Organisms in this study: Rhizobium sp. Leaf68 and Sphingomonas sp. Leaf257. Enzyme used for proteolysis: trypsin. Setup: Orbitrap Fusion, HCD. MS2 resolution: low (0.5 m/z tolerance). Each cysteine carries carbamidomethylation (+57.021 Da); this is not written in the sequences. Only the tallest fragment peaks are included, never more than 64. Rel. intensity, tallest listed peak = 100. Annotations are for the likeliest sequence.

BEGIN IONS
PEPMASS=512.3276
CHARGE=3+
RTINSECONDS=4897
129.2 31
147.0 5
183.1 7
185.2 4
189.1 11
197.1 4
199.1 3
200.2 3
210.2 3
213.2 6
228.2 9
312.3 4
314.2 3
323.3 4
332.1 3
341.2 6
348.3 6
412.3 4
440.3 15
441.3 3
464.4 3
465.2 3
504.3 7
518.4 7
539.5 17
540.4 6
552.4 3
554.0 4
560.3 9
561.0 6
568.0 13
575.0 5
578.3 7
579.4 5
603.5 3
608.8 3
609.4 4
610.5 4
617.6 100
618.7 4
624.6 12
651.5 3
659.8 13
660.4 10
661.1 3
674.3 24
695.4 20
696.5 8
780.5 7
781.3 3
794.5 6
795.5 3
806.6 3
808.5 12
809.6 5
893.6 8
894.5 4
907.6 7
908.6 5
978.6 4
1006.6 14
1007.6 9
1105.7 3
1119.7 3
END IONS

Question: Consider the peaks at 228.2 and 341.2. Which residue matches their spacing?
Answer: Measured gap 113.0 versus residue mass 113.1: a match to leucine or isoleucine (L/I).

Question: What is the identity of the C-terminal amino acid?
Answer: A, alanine.

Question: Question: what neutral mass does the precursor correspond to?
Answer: The m/z less the proton mass (1.00728), all multiplied by 3, is 1533.961 Da.

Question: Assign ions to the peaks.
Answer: 189.1 -> y2 | 200.2 -> a2 | 210.2 -> b2-H2O | 228.2 -> b2 | 323.3 -> b3-H2O | 341.2 -> b3 | 440.3 -> b4 | 539.5 -> b5 or y10-H2O(2+) | 560.3 -> b10(2+) | 617.6 -> b11(2+) | 674.3 -> b12(2+) | 695.4 -> y13-NH3(2+) or y13-H2O(2+) | 907.6 -> b8 | 1119.7 -> b10

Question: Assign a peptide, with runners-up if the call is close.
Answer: KVIVVPDRLVNIVA [confident, 99%]

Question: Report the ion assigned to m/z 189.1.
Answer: m/z 189.1 = y2; the last 2 residues (VA), charge 1+.